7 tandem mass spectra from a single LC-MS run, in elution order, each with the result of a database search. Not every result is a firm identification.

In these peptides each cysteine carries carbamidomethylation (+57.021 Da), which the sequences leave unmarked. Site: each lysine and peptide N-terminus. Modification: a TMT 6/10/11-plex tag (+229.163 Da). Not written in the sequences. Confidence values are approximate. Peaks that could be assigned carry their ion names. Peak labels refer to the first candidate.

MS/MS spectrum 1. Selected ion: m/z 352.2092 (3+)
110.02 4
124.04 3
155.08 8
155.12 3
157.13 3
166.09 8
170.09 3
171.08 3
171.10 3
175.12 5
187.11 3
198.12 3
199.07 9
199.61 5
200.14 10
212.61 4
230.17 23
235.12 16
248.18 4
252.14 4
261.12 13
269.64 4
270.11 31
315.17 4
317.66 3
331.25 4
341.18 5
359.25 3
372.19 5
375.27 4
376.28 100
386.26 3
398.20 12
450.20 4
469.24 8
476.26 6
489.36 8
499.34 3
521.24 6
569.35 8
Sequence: not identified

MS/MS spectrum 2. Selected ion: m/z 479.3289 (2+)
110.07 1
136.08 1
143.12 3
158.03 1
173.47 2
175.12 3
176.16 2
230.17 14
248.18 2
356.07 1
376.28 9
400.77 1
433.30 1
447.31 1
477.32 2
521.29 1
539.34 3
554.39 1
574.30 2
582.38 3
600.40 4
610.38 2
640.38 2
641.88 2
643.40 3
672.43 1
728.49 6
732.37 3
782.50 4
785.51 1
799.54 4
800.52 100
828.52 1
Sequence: no peptide assigned

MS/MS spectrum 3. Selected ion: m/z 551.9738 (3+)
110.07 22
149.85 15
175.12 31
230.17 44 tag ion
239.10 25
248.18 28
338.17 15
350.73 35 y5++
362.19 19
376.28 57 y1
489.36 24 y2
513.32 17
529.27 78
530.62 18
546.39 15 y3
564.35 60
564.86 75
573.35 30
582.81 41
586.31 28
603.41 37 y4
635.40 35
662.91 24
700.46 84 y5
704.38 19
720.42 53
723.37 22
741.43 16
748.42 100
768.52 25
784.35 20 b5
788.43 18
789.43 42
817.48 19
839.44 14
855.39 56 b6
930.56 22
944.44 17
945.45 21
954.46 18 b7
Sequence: SGYCSAVPGGIK
Confidence in the match: 98%
Theoretical neutral mass: 1652.8962 Da
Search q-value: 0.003
Source protein: Nucleotide-diphospho-sugar transferase domain-containing protein (CHLRE_12g493750v5, A0A2K3D1U5)
Species: Chlamydomonas reinhardtii

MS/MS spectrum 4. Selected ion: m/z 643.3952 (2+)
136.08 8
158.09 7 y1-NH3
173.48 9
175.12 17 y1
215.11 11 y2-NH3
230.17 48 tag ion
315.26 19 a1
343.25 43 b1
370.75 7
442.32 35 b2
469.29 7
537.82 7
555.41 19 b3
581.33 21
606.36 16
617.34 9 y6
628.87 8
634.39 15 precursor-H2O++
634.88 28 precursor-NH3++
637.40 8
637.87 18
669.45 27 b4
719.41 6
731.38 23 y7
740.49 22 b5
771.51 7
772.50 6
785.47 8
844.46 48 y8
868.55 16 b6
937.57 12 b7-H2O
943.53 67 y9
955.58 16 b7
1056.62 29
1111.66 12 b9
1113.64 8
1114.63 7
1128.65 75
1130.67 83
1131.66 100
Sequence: LVLNAQSVGR
Confidence in the match: 99%
Theoretical neutral mass: 1284.7717 Da
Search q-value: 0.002
Source protein: Chitinase (CHLRE_01g002787v5, A0A2K3E4S5)
Species: Chlamydomonas reinhardtii

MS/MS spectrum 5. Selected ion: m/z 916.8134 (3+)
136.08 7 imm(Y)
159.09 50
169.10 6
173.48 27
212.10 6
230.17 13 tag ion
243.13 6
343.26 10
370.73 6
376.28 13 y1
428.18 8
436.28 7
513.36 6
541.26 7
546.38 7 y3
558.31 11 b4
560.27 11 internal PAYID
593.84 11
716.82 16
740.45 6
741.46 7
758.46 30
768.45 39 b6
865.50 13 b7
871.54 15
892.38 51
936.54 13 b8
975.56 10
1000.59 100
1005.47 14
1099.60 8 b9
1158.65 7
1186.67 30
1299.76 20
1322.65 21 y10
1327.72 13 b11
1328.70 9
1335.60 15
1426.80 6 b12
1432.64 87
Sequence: EAGAPLPAYIDVPCAEGFDAVK
Confidence in the match: 90%
Theoretical neutral mass: 2747.4246 Da
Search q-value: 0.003
Source protein: Peptidase C1A papain C-terminal domain-containing protein (CHLRE_17g697300v5, A0A2K3CNP0)
Species: Chlamydomonas reinhardtii

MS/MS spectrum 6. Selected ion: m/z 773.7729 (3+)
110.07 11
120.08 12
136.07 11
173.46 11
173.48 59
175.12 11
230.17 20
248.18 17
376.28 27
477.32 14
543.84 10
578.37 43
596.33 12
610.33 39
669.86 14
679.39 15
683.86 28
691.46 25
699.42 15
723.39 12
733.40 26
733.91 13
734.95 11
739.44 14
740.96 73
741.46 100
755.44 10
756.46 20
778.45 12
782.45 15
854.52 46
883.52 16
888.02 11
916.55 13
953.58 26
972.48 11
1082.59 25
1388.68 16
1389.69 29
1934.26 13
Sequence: no reliable match

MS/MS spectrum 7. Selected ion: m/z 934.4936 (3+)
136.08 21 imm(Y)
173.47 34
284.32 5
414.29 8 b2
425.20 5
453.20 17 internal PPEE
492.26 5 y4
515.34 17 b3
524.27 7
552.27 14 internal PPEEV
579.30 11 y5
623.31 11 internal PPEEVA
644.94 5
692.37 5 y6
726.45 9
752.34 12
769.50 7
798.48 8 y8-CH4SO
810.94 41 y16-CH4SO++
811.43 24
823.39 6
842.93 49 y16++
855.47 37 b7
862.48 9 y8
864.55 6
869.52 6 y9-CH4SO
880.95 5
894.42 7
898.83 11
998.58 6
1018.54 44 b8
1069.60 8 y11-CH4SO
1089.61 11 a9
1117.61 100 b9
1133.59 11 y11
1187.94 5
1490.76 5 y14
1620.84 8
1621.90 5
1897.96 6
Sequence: ALTPGGEYVPPEEVAEAAVLSVAM(ox)R
Confidence in the match: 90%
Theoretical neutral mass: 2800.4520 Da
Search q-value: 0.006
Source protein: SAP domain-containing protein (CHLRE_15g635650v5, A0A0M5MUP5)
Species: Chlamydomonas reinhardtii

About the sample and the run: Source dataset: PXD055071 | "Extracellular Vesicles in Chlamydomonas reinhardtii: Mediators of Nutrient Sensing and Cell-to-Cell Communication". The material is from Chlamydomonas reinhardtii. The study examines extracellular vesicles released by the green microalga Chlamydomonas reinhardtii at different growth stages and under nitrogen depletion. EV proteomes were compared across logarithmic growth, nitrogen depletion and plateau (stationary) stage cultures, each in triplicate. Cells grown in TAP or nitrogen-free TAP under continuous light at 25 °C; extracellular vesicles isolated from culture medium and proteins analysed by LC-MS/MS on an Orbitrap Fusion. Experimental condition: material: extracellular vesicles from culture medium. Proteolysis: trypsin. The fragmentation method was HCD, and the measurements were made on Orbitrap Fusion.